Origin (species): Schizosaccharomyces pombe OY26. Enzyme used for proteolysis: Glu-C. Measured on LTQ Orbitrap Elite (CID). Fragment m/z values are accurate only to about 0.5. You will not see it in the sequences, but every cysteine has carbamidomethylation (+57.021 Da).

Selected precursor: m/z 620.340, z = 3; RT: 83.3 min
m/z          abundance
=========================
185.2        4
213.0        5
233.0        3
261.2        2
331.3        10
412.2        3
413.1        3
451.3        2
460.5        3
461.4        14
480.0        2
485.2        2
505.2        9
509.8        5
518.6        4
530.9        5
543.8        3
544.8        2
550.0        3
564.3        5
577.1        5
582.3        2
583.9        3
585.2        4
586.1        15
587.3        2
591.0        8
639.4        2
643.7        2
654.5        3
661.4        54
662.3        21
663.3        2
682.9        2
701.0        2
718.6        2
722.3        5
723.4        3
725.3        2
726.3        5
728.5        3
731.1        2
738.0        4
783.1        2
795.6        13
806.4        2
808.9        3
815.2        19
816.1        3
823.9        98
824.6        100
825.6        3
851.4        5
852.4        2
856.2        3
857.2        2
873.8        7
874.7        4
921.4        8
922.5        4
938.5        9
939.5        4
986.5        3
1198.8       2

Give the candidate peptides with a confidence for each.
IVGPEKVQSPYPIRFE (99%)

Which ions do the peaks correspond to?
y3 +RFE at 451.3 | y4 +I at 564.3 | y5 +P at 661.4 | y5^2 at 331.3 | y7 +PY at 921.4 | y8^2 +S at 505.2 | y13^2 at 795.6 | y14^2 +G at 823.9 | b8 at 851.4 | b9 +S at 938.5 | b11-H2O^2 at 591.0 | b12-H2O^2 at 639.4 | a2 at 185.2 | y7^2 or b9-NH3^2 at 461.4 | y14-H2O^2 or y14-NH3^2 at 815.2 | y5 M+1 at 662.3 | b8 M+1 at 852.4 | y7 M+1 at 922.5 | b9 M+1 at 939.5